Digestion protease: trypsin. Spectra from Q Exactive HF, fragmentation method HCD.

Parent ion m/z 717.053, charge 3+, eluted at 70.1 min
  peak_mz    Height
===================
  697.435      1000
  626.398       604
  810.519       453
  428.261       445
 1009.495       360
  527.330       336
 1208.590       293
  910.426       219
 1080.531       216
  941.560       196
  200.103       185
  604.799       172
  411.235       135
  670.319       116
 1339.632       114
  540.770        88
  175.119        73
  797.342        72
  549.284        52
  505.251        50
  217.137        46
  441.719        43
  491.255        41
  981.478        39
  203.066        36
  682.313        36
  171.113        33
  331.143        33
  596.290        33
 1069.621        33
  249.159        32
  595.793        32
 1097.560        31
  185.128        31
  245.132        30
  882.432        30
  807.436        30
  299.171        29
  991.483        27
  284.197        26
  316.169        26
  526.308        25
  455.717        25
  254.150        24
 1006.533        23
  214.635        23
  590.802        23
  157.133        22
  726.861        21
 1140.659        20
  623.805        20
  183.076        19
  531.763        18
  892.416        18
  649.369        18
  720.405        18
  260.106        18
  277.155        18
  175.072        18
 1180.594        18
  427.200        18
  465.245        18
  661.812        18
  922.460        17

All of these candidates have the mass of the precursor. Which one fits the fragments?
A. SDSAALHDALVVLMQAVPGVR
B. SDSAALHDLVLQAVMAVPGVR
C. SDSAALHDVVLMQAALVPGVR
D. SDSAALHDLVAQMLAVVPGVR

Candidate D: SDSAALHDLVAQMLAVVPGVR.

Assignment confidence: very strong, 99%
Fragment annotation: 157.13: int(AL-CO) | 171.11: int(VA) | 175.07: a2 | 175.12: y1 | 185.13: int(AL) | 200.10: int(AQ) | 203.07: b2 | 214.64: y4²⁺ | 217.14: int(ML-CO) | 245.13: int(ML) | 254.15: int(VPG) | 260.11: int(QM) | 284.20: int(LVA) | 299.17: int(VAQ) | 316.17: int(MLA) | 331.14: int(AQM) | 411.24: y4-NH3 | 428.26: y4 | 455.72: b9²⁺ | 465.25: int(HDLV) | 505.25: b10²⁺ | 527.33: y5 | 531.76: b11-H2O²⁺ | 540.77: b11²⁺ | 595.79: b12-H2O²⁺ | 596.29: b12-NH3²⁺ | 604.80: b12²⁺ | 626.40: y6 | 661.81: b13-NH3²⁺ | 670.32: b13²⁺ | 682.31: b7 | 697.44: y7 | 726.86: b14²⁺ | 797.34: b8 | 810.52: y8 | 882.43: a9 | 892.42: b9-H2O | 910.43: b9 | 941.56: y9 | 991.48: b10-H2O | 1009.50: b10 | 1069.62: y10 | 1080.53: b11 | 1140.66: y11 | 1180.59: a12 | 1208.59: b12 | 1339.63: b13